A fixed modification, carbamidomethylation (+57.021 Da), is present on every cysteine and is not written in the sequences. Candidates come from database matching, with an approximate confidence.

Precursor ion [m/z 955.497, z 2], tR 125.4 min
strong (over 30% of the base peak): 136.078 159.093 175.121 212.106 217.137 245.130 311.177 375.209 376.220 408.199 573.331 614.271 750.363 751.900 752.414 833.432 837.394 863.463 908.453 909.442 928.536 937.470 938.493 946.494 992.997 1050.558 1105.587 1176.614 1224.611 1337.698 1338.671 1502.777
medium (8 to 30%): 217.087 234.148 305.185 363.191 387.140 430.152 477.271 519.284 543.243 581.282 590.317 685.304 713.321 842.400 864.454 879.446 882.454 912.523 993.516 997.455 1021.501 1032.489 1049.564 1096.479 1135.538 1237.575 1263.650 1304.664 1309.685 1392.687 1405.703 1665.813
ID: FPYPTQAELSWLTAASK
How sure: fairly high, 90%
Other candidates: none
Mods: none; Molecular formula: C90H132N20O26; Calculated mass: 1908.9622 Da; Intensity explained: 36%; Backbone bonds with an ion: 10 of 16; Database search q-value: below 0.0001; Source protein: Zinc fingers and homeoboxes protein 2 (ZHX2, Q9Y6X8); Species: Homo sapiens; Order not shown by the fragments: F1-P2, P4-T5, E8-L9, S10-L12, S16-K17
Peak assignments:
y2 234.15
y3 305.19
y4 376.22
y5 477.27
y8 863.46
y10 1105.59
y11 1176.61
y12 1304.66
y14 1502.78
y14^2 751.90
y15^2 833.43
b2 245.13
b3 408.20
y6-NH3 573.33
a2 217.14
prec-H2O^2 946.49
Imm-Y 136.08
Imm-W 159.09

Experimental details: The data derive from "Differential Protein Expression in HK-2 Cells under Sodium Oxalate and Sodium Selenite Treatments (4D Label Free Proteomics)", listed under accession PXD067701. The sample was sourced from Homo sapiens. The sample: strain: HK-2; material: cells. Enzyme used for proteolysis: trypsin. Fragmentation: HCD; instrument: Q Exactive.